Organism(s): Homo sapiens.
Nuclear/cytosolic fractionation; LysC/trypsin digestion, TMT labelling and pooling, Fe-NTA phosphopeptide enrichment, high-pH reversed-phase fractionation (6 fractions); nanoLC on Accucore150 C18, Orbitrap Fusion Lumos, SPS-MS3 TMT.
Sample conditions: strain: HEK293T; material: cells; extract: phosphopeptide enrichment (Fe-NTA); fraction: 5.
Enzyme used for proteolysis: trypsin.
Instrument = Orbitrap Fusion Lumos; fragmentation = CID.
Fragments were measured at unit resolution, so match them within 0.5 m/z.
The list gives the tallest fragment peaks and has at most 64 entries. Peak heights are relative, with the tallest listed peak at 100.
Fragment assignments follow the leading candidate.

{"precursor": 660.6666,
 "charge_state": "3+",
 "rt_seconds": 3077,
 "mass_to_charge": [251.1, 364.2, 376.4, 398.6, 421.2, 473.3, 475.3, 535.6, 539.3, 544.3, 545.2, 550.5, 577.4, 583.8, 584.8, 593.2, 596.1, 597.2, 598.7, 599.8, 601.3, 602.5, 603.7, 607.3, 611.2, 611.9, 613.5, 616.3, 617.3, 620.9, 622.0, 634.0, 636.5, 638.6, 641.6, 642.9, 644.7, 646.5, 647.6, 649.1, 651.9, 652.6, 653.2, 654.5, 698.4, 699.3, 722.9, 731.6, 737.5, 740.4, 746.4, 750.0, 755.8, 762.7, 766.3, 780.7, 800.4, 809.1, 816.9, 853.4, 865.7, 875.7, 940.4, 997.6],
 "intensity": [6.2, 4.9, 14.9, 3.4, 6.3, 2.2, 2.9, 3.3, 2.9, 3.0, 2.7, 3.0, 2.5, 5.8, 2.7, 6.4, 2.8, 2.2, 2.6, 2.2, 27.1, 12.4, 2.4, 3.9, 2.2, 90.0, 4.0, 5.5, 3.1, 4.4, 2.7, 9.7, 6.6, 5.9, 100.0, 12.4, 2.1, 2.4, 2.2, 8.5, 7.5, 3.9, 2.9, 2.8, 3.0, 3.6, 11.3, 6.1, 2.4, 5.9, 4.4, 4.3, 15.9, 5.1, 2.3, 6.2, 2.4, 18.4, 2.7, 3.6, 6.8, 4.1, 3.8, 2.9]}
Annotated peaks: y1 at 376.4, y2 at 539.3, y4 at 766.3, y5 at 853.4, y7++ at 544.3, y9++ at 641.6, y12++ at 809.1, b2 at 251.1, b3 at 364.2, b4 at 421.2, b6 at 699.3, y10-H2O++ at 722.9, b6-H3PO4 at 601.3, b7-H3PO4 at 698.4, b6-H3PO4 iso1 at 602.5
Hits:
- [+42.0106]-AHLGPT[+79.9663]PPPHSLNYK[+229.1629], probability 0.99
Mods: acetylation on the N-terminus, phosphorylation on T6 and a TMT 6/10/11-plex tag on K15
Elemental formula: C85[13C]4H136N22[15N]O26P
Monoisotopic mass: 1978.9869 Da
Share of listed intensity explained: 42%
Cleavages seen: 9 of 14
Taxon: Homo sapiens
Measured neutral mass: 1978.978 Da
Order not fixed by the main ion series: A1-H2, P5-T6, P9-H10, L12-N13